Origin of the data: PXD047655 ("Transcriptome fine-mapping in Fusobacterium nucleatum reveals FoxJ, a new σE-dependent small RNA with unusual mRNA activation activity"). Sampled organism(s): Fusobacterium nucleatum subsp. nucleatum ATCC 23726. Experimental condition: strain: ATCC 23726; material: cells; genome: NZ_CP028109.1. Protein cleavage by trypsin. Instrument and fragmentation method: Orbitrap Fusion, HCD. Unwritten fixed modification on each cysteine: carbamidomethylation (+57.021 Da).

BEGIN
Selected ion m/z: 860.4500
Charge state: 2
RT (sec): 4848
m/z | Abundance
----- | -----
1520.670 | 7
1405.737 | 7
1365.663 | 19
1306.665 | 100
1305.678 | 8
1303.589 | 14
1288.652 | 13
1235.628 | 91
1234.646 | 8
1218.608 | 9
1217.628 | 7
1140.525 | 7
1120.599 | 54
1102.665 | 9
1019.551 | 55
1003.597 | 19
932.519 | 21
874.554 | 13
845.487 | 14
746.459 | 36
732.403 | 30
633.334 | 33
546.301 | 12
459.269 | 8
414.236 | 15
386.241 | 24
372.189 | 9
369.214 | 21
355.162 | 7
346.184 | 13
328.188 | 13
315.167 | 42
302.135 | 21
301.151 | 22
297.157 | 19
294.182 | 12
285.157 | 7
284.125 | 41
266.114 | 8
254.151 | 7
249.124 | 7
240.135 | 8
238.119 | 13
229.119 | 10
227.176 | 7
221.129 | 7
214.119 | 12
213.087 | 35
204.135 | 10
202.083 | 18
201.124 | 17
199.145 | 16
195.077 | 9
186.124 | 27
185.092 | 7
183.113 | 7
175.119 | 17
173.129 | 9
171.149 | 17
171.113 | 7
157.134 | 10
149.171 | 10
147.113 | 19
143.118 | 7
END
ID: LSNVAN[+0.9840]TSSIVSSLGNR, confident, 99%
Modified residues: deamidation on N6 | Molecular formula: C70H122N22O28 | Precursor error: +3.2 ppm | Explained intensity: 61% | Cleavages seen: 14 of 16 | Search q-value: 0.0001 | From protein: Autotransporter beta-domain protein (HMPREF0397_1159, D5RD74) | Species: Fusobacterium nucleatum | Measured neutral mass: 1718.885 Da
Assigned peaks:
| m/z | ion |
|---|---|
| 1306.665 | y13 |
| 1235.628 | y12 |
| 1019.551 | y10 |
| 1120.599 | y11 |
| 315.167 | b3 |
| 633.334 | y6 |
| 732.403 | y7 |
| 186.124 | int(NV-CO) |
| 386.241 | a4 |
| 301.151 | int(SNV) |
| 932.519 | y9 |
| 297.157 | b3-H2O |
| 202.083 | int(SN) |
| 201.124 | b2 |
| 175.119 | y1 |
| 414.236 | b4 |
| 845.487 | y8 |
| 346.184 | y3 |
| 1288.652 | y13-H2O |
| 214.119 | int(NV) |
| 546.301 | y5 |
| 1218.608 | y12-NH3 |
| 173.129 | a2 |
| 372.189 | int(SNVA) |
| 459.269 | y4 |
| 1405.737 | y14 |
| 183.113 | b2-H2O |
| 143.118 | int(VA-CO) |
| 171.113 | int(VA) |
| 285.157 | int(NVA) |